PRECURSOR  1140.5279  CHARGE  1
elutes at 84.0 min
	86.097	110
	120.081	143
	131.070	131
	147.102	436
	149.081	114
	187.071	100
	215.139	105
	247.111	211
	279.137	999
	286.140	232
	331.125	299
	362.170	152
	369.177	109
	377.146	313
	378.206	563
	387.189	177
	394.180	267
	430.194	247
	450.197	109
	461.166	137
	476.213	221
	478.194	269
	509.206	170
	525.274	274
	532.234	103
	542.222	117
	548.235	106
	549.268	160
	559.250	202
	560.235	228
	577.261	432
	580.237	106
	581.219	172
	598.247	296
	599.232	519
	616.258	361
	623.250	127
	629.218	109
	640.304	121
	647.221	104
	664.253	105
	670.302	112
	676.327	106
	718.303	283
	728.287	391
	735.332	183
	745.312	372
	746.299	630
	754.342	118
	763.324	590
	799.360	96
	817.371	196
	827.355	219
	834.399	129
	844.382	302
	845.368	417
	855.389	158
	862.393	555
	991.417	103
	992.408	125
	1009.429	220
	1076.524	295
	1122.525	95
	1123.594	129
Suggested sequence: GEVTNDFVM(ox)L [0.99]
Mods: oxidation on M9; Chemical formula: C49H77N11O18S; Explained intensity: 69%; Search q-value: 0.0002; Protein's organism: Homo sapiens; Neutral mass: 1139.521 Da; Residues the ladder does not order: G1-E2
Peak labels:
	86.097	110 (immonium L/I)
	120.081	143 (immonium F)
	131.070	131 (?)
	147.102	436 (?)
	149.081	114 (?)
	187.071	100 (b2)
	215.139	105 (y2-CH4SO)
	247.111	211 (int(VM(ox)))
	279.137	999 (y2)
	286.140	232 (b3)
	331.125	299 (int(TND))
	362.170	152 (int(DFV))
	369.177	109 (?)
	377.146	313 (int(NDF))
	378.206	563 (y3)
	387.189	177 (b4)
	394.180	267 (int(FVM(ox)))
	430.194	247 (int(VTND))
	450.197	109 (?)
	461.166	137 (?)
	476.213	221 (int(NDFV))
	478.194	269 (int(TNDF))
	509.206	170 (int(DFVM(ox)))
	525.274	274 (y4)
	532.234	103 (?)
	542.222	117 (?)
	548.235	106 (?)
	549.268	160 (?)
	559.250	202 (?)
	560.235	228 (?)
	577.261	432 (?)
	580.237	106 (?)
	581.219	172 (?)
	598.247	296 (b6-H2O)
	599.232	519 (b6-NH3)
	616.258	361 (b6)
	623.250	127 (?)
	629.218	109 (?)
	640.304	121 (y5)
	647.221	104 (?)
	664.253	105 (?)
	670.302	112 (?)
	676.327	106 (?)
	718.303	283 (?)
	728.287	391 (?)
	735.332	183 (a7)
	745.312	372 (b7-H2O)
	746.299	630 (b7-NH3)
	754.342	118 (y6)
	763.324	590 (b7)
	799.360	96 (?)
	817.371	196 (?)
	827.355	219 (?)
	834.399	129 (a8)
	844.382	302 (b8-H2O)
	845.368	417 (b8-NH3)
	855.389	158 (y7)
	862.393	555 (b8)
	991.417	103 (b9-H2O)
	992.408	125 (b9-NH3)
	1009.429	220 (b9)
	1076.524	295 (p-CH4SO)
	1122.525	95 (?)
	1123.594	129 (?)

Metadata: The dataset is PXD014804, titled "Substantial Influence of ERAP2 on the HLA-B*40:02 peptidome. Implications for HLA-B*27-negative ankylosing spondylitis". The origin of the sample is Homo sapiens. Recorded for this sample: strain: HMy2.C1R transfected with HLA-B*40:02; material: B lymphoblastoid cells; extract: HLA class I-bound peptides (W6/32 immunoaffinity, acid elution). The peptides went into the measurement without being digested by a protease. Acquisition details: instrument Q Exactive, fragmentation HCD.